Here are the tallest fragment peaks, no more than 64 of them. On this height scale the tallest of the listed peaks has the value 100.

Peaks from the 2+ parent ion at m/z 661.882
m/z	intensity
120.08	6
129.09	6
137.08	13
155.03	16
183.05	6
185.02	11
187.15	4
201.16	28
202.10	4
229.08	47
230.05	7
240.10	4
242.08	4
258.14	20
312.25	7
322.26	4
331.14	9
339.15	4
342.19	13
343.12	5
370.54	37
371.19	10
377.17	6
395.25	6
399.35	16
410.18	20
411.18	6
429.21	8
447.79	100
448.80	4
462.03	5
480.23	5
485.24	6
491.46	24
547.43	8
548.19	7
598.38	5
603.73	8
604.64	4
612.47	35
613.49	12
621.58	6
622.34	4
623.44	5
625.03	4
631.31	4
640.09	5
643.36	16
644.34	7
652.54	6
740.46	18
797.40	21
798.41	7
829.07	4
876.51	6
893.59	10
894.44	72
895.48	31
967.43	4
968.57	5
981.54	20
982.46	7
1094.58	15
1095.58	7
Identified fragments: y1 (185.02) | y2 (242.08) | y4 (410.18) | y6 (643.36) | y6^2 (322.26) | y7 (740.46) | y7^2 (370.54) | y8 (797.40) | y8^2 (399.35) | y9 (894.44) | y9^2 (447.79) | y10 (981.54) | y10^2 (491.46) | y11 (1094.58) | y12^2 (612.47) | b2 (229.08) | b3 (342.19) | b4 (429.21) | y9-18 (876.51) | a2 (201.16) | y6 iso1 (644.34) | y8 iso1 (798.41) | y9 iso1 (895.48) | y10 iso1 (982.46) | y11 iso1 (1095.58)
Proposed peptide: VELSPGPPK(+8)PAGR(+10) (confident, 99%)
Modifications: a heavy SILAC label on K9 and a heavy SILAC label on R13
Calculated monoisotopic mass: 1321.7473 Da
Backbone bonds with an ion: 10 of 12
Source protein: Pseudouridylate synthase RPUSD2 (RPUSD2, Q8IZ73)
Position in protein: 65-77
Organism: Homo sapiens
Neutral mass: 1321.749 Da
Order taken from the database: P8-K9, P10-A11

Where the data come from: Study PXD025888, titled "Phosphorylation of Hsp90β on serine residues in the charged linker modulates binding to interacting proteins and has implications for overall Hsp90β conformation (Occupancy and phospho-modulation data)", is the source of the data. Species: Homo sapiens. Instrument: Orbitrap Fusion. Low-resolution MS/MS; allow 0.5 m/z on fragment masses.